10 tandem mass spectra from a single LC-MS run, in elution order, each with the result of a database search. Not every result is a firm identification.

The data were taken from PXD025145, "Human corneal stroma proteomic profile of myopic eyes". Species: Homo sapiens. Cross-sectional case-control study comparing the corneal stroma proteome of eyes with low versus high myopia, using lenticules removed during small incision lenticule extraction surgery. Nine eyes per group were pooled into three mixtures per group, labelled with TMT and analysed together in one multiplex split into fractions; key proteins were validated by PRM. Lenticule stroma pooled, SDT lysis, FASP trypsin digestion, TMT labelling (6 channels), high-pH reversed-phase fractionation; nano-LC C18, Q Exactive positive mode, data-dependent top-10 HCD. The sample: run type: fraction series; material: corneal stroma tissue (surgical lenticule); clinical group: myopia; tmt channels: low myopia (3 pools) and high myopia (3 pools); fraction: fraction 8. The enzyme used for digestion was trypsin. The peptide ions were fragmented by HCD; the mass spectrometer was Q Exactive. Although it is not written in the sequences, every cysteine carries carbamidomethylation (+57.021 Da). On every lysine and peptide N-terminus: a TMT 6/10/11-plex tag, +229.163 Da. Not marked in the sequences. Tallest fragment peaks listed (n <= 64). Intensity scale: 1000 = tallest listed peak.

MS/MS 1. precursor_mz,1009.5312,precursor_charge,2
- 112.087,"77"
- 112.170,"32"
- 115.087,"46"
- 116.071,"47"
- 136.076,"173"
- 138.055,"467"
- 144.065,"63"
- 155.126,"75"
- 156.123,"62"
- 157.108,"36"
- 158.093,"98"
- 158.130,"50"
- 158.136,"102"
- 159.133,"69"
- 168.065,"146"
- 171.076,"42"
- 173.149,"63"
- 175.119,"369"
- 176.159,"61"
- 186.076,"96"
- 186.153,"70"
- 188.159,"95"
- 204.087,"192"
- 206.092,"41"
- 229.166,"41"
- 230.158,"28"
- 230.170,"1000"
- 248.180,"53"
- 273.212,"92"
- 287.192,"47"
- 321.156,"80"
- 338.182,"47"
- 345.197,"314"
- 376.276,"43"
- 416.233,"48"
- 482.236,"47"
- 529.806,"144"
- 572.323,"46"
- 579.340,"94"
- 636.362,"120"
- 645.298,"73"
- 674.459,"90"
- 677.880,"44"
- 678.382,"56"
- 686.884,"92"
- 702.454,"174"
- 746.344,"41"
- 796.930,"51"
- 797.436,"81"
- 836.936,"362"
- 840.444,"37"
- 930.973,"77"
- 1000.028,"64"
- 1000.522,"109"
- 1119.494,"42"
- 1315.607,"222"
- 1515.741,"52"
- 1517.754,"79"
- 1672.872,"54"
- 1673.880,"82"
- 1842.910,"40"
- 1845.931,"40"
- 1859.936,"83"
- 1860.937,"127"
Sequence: DKPVCVNTYGSYR via the M+1 peak (prob. 99%)
Mods: only the fixed ones; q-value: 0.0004; Species: Homo sapiens; Order not shown by the fragments: P3-V4, C5-V6
Peak identities: 112.09 imm R-NH3 | 136.08 imm Y | 157.11 y1-H2O | 158.09 y1-NH3 | 175.12 y1 | 230.17 cleaved tag | 321.16 y2-NH3 | 338.18 y2 | 345.20 b1 | 482.24 y4 | 579.34 b6 2+ | 636.36 b7 2+ | 645.30 y5 | 674.46 a2 | 677.88 b8-H2O 2+ | 678.38 b8-H2O 2+ isotope | 686.88 b8 2+ | 702.45 b2 | 746.34 y6 | 796.93 b10 2+ | 797.44 b10 2+ isotope | 836.94 y12 2+ | 840.44 b11 2+ | 1000.03 precursor-H2O 2+ | 1000.52 precursor-NH3 2+ | 1119.49 y9 | 1315.61 y11 | 1672.87 y12 | 1673.88 y12 isotope

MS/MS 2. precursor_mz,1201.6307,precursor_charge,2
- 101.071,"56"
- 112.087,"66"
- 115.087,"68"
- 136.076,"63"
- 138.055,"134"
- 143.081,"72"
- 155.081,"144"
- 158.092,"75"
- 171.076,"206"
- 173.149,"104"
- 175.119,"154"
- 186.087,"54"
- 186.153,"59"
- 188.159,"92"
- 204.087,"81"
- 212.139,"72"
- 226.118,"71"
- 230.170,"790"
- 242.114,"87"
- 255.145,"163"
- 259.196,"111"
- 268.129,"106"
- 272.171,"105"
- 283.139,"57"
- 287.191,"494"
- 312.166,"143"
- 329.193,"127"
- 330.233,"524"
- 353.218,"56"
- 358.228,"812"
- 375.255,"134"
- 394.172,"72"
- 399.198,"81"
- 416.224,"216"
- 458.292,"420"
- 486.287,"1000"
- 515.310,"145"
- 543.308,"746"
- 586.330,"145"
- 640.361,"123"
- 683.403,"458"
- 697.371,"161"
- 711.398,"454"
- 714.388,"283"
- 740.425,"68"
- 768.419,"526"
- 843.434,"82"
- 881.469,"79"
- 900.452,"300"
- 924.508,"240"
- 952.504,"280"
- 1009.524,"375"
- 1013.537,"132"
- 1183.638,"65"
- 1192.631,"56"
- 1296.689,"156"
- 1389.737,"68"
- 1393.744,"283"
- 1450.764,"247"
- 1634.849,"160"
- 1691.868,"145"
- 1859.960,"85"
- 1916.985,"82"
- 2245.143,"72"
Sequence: GAQGPAGP(ox)AGPP(ox)GLIGEQGISGPR (prob. 90%)
Mods: oxidation on P8 and oxidation on P12; Mass error: -3.5 ppm; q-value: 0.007; Species: Homo sapiens; Order not shown by the fragments: G13-L14, G19-I20
Peak identities: 101.07 imm Q | 112.09 imm R-NH3 | 143.08 internal GP(ox)-CO | 155.08 internal GP | 158.09 y1-NH3 | 171.08 internal GP(ox) | 175.12 y1 | 186.09 internal QG | 226.12 internal GPA | 230.17 cleaved tag | 242.11 internal AGP(ox) | 255.15 y2-NH3 | 259.20 a1 | 268.13 internal GPP(ox) | 272.17 y2 | 283.14 internal QGP | 287.19 b1 | 312.17 y3-NH3 | 329.19 y3 | 330.23 a2 | 358.23 b2 | 399.20 y4-NH3 | 416.22 y4 | 458.29 a3 | 486.29 b3 | 515.31 a4 | 543.31 b4 | 586.33 y6 | 640.36 b5 | 683.40 a6 | 697.37 y14 2+ | 711.40 b6 | 714.39 y7 | 740.43 a7 | 768.42 b7 | 843.43 y8 | 881.47 b8 | 900.45 y9 | 924.51 a9 | 952.50 b9 | 1009.52 b10 | 1013.54 y10 | 1183.64 y12 | 1192.63 precursor-H2O 2+ | 1296.69 y13 | 1389.74 b14 | 1393.74 y14 | 1450.76 y15 | 1634.85 y17 | 1691.87 y18 | 1859.96 y20 | 1916.99 y21

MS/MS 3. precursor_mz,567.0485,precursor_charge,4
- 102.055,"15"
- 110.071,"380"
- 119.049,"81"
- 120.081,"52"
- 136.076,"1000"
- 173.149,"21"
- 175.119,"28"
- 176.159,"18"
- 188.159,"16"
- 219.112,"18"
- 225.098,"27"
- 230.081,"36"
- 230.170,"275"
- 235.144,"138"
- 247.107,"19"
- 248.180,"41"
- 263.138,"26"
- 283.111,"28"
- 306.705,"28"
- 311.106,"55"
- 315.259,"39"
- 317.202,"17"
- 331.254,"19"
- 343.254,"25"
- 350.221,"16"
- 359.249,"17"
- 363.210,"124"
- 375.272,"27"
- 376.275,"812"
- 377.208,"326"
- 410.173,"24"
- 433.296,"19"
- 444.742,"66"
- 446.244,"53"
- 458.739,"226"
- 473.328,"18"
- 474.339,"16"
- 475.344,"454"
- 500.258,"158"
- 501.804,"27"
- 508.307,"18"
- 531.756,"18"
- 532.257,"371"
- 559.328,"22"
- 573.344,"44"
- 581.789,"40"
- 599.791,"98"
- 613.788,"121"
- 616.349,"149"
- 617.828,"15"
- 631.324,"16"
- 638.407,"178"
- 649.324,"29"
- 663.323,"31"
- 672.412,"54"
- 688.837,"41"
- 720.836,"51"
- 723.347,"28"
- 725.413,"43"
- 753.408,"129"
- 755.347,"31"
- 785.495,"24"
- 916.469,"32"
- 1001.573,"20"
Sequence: SELGHYM(ox)YVDSVYVK via the M+1 peak (prob. 99%)
Mods: oxidation on M7; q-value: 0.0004; Species: Homo sapiens; Order not shown by the fragments: S11-V12
Peak identities: 102.06 imm E | 110.07 imm H | 136.08 imm Y | 230.17 cleaved tag | 235.14 internal YV-CO | 263.14 internal YV | 283.11 internal YM(ox)-CO | 311.11 internal YM(ox) | 317.20 b1 | 359.25 y1-NH3 | 376.28 y1 | 377.21 b5 2+ | 410.17 internal M(ox)YV | 446.24 b2 | 458.74 b6 2+ | 475.34 y2 | 532.26 b7 2+ | 559.33 b3 | 613.79 b8 2+ | 616.35 b4 | 638.41 y3 | 663.32 b9 2+ | 720.84 b10 2+ | 725.41 a5 | 753.41 b5 | 755.35 b11-H2O 2+ | 916.47 b6

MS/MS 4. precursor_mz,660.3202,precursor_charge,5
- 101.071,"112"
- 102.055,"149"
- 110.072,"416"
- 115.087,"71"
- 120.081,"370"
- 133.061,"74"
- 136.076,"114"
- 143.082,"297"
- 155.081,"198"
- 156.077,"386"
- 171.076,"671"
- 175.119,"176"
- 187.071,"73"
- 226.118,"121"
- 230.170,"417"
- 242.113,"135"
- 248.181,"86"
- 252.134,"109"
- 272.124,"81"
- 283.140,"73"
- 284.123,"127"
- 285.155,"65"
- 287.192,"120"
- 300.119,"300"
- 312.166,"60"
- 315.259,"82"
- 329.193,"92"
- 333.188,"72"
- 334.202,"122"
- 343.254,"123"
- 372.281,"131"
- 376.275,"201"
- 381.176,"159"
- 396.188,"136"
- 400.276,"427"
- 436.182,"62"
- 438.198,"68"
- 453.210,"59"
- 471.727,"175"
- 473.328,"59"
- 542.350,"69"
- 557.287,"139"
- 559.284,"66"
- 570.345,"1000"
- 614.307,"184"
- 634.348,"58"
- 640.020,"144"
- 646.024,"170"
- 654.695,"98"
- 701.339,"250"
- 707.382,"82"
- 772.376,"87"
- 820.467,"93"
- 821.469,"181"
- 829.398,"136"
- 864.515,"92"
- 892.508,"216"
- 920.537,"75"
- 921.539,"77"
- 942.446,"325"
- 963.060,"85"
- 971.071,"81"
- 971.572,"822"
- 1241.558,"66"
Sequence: GLP(ox)GPPGAP(ox)GPQGFQGPPGEP(ox)GEP(ox)GASGPMGPR (prob. 20%); GLP(ox)GPPGAPGPQGFQGPP(ox)GEP(ox)GEP(ox)GASGPMGPR (prob. 15%); something unlisted (prob. 65%)
Peak identities, assuming the first: 101.07 imm Q | 102.06 imm E | 120.08 imm F | 175.12 y1 | 226.12 internal PGA | 230.17 cleaved tag | 242.11 internal GAP(ox) | 252.13 internal GPP | 283.14 internal GPQ | 284.12 internal PGE | 287.19 b1 | 300.12 internal GEP(ox) | 312.17 y3-NH3 | 329.19 y3 | 372.28 a2 | 381.18 internal PPGE | 396.19 internal P(ox)GPQ | 400.28 b2 | 453.21 internal P(ox)GPQG | 471.73 y10 2+ | 542.35 a4 | 557.29 y5 | 570.35 b4 | 614.31 y6 | 701.34 y7 | 772.38 y8 | 821.47 b7 | 829.40 y9 | 864.52 a8 | 892.51 b8 | 942.45 y10 | 1241.56 y13

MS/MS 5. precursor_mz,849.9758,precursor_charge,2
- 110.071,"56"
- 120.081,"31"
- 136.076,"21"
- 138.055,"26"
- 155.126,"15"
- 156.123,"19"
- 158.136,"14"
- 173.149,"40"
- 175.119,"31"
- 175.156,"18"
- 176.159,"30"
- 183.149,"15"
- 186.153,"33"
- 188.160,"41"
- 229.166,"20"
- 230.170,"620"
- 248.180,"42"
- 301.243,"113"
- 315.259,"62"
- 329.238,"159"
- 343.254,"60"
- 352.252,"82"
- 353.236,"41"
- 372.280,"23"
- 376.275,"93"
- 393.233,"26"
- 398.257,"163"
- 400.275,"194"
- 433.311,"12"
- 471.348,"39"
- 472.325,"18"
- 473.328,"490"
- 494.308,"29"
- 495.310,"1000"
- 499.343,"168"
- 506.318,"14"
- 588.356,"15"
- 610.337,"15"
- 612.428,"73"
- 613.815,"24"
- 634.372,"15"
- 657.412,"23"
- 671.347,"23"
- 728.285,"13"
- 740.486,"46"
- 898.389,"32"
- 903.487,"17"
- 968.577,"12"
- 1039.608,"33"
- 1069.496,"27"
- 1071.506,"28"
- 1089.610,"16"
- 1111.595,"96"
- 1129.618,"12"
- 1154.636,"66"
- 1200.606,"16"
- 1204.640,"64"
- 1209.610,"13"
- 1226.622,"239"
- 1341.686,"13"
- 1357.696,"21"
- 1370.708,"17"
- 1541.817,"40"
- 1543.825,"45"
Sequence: VAVIQFSDDPK with a sodium ion in place of a proton (+21.982 Da) (unlocalised) (prob. 90%)
Species: Homo sapiens
Peak identities: 120.08 imm F | 230.17 cleaved tag | 301.24 a1 | 329.24 b1 | 372.28 a2 | 376.28 y1 | 400.28 b2 | 471.35 a3 | 473.33 y2 | 499.34 b3 | 588.36 y3 | 612.43 b4 | 740.49 b5 | 1111.60 b8 | 1200.61 y8 | 1226.62 b9 | 1370.71 y10

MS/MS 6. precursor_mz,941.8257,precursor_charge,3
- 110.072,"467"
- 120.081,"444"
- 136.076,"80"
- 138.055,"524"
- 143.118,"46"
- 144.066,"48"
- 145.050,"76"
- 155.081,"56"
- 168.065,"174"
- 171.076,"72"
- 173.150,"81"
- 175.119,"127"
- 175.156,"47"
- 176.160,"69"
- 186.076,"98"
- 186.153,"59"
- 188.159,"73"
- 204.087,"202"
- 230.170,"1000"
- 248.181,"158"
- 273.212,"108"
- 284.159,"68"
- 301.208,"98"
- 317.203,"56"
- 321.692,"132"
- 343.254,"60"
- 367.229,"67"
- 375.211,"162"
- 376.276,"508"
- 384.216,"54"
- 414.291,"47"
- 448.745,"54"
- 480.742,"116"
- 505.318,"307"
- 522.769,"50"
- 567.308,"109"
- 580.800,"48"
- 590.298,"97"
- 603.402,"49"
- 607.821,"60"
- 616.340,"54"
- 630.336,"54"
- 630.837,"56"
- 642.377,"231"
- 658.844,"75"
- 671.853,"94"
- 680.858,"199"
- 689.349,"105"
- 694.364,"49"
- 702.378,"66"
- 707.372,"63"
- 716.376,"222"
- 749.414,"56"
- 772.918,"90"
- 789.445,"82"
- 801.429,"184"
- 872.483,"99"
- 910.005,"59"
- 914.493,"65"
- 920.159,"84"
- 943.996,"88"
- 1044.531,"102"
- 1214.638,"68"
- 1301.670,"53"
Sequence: ALCDRDVTVTAIGIGDM(ox)FHEK via the M+1 peak (prob. 99%)
Mods: oxidation on M17; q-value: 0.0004; Species: Homo sapiens; Order not shown by the fragments: C3-D4, R5-D6, V7-T8, I14-D16
Peak identities: 110.07 imm H | 120.08 imm F | 230.17 cleaved tag | 273.21 a1 | 301.21 b1 | 321.69 y3 2+ | 376.28 y1 | 414.29 b2 | 480.74 b6 2+ | 505.32 y2 | 580.80 b8 2+ | 630.34 b9 2+ | 630.84 b9 2+ isotope | 642.38 y3 | 671.85 b10-H2O 2+ | 680.86 b10 2+ | 689.35 b4 | 707.37 b11-H2O 2+ | 716.38 b11 2+ | 772.92 b12 2+ | 789.45 y4 | 801.43 b13 2+ | 872.48 y5-CH4SO | 920.16 precursor-CH4SO 3+ | 944.00 b16 2+ | 1044.53 y7-CH4SO | 1214.64 y9-CH4SO

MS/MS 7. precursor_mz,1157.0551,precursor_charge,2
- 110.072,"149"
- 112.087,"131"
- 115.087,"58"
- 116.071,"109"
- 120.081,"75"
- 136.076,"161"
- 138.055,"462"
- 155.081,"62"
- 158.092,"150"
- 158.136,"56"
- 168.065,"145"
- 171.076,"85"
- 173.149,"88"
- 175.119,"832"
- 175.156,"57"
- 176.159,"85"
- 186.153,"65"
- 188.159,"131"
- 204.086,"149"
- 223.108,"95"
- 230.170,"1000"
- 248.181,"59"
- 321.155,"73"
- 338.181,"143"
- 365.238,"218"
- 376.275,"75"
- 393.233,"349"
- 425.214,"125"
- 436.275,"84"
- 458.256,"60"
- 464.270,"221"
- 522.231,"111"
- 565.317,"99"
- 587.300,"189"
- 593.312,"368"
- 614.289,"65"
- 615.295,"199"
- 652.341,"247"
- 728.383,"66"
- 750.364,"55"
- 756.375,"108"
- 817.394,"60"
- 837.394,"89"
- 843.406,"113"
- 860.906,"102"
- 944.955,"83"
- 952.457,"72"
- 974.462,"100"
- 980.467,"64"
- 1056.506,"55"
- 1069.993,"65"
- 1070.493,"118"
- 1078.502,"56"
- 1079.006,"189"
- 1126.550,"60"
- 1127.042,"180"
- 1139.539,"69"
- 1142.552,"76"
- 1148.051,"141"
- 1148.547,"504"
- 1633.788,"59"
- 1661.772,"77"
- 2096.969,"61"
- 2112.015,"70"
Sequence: no reliable match

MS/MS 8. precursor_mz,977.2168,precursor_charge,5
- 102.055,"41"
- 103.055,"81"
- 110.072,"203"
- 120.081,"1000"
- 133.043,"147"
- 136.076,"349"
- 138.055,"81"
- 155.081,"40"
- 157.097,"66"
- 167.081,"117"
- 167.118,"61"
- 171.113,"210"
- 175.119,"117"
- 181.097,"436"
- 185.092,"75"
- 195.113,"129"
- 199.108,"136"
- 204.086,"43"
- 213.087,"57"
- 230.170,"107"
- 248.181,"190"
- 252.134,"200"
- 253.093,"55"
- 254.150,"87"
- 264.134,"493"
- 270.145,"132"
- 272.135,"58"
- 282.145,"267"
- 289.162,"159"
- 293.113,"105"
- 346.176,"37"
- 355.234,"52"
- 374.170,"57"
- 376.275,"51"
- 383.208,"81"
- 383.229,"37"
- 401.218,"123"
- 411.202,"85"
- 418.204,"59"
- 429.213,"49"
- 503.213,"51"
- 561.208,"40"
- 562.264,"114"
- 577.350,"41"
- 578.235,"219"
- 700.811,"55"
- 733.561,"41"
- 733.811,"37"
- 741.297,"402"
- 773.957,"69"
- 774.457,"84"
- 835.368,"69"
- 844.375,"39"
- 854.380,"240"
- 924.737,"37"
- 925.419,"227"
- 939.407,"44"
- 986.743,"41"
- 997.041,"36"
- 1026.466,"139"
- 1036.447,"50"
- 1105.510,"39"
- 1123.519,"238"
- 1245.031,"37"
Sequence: QVYEVHDSDDWTIHDFECPMECFCPPSFPTALYCENR via the M+1 peak (prob. 80%); Q(deam)VYEVHDSDDWTIHDFECPMECFCPPSFPTALYCENR (prob. 10%)
Species: Homo sapiens
Peak identities, assuming the first: 102.06 imm E | 110.07 imm H | 120.08 imm F | 133.04 imm C(cam) | 136.08 imm Y | 157.10 internal PS-CO | 167.08 internal PS-H2O | 167.12 internal PP-CO | 171.11 internal PT-CO | 175.12 y1 | 181.10 internal PT-H2O | 185.09 internal PS | 195.11 internal PP | 199.11 internal PT | 230.17 cleaved tag | 252.13 internal PTA-H2O | 253.09 internal HD | 264.13 internal PPS-H2O | 270.15 internal PTA | 272.14 y2-NH3 | 282.15 internal PPS | 289.16 y2 | 293.11 internal YE | 346.18 internal FPT | 383.21 internal WTI-H2O | 383.23 internal PTAL | 401.22 internal WTI | 418.20 y3 | 429.21 internal PPSF | 561.21 y4-NH3 | 562.26 y9 2+ | 578.24 y4 | 700.81 b10-NH3 2+ | 741.30 y5 | 844.38 b12-NH3 2+ | 854.38 y6 | 925.42 y7 | 1026.47 y8 | 1105.51 y9-H2O | 1123.52 y9 | 1245.03 b18-NH3 2+

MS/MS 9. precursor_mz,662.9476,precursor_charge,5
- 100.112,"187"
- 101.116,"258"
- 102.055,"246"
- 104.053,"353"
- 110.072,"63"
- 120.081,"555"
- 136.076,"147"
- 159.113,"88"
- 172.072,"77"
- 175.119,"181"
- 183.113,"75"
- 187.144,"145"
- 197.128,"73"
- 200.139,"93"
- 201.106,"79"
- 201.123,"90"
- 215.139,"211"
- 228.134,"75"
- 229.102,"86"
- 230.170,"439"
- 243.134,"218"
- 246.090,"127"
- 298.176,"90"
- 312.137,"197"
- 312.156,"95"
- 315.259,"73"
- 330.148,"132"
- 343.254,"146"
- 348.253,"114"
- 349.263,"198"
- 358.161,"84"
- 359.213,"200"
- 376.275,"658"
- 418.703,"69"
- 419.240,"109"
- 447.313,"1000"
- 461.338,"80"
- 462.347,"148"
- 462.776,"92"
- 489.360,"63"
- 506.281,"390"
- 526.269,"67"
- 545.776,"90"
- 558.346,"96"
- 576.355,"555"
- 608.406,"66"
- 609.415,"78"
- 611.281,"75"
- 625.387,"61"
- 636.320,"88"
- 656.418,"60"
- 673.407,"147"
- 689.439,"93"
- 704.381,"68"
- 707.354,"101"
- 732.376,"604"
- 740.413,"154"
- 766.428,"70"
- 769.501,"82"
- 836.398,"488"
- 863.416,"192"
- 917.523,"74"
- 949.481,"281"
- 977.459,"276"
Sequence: EFPEMNLESVTPMTLTTLEGGNLEAK via the M+1 peak (prob. 90%)
Mods: only the fixed ones; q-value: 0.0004; Species: Homo sapiens; Order not shown by the fragments: P3-E4, L7-E19, G20-N22
Peak identities: 102.06 imm E | 104.05 imm M | 120.08 imm F | 172.07 internal GN | 183.11 internal VT-H2O | 187.14 internal TL-CO | 197.13 internal TL-H2O | 200.14 internal NL-CO | 201.11 internal PM-CO | 201.12 internal VT | 215.14 internal TL | 228.13 internal NL | 229.10 internal PM | 230.17 cleaved tag | 243.13 internal LE | 246.09 internal MN | 298.18 internal VTP | 312.14 internal TPM-H2O | 330.15 internal TPM | 359.21 b1 | 376.28 y1 | 447.31 y2 | 506.28 b2 | 558.35 y3-H2O | 576.36 y3 | 689.44 y4 | 704.38 a4 | 732.38 b4 | 863.42 b5 | 917.52 y7 | 977.46 b6

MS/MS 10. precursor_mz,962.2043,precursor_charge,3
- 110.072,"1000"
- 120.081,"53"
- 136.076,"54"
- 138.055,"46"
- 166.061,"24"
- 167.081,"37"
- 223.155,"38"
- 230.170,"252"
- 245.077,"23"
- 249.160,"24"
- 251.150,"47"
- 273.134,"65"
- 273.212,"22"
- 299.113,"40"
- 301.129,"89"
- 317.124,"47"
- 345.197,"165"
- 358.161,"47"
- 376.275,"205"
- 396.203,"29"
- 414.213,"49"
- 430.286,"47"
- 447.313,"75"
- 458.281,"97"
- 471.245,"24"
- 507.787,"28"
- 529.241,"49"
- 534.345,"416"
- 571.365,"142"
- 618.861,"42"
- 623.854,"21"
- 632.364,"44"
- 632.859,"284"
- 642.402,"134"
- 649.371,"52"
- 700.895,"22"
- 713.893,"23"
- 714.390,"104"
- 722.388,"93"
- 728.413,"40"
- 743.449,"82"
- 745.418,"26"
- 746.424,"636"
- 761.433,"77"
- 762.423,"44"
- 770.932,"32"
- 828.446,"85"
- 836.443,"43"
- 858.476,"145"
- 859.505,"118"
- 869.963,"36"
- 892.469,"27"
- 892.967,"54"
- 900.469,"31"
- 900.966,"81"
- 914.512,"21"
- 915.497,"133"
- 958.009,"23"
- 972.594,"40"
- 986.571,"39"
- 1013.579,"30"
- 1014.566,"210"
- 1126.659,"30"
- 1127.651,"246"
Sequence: unknown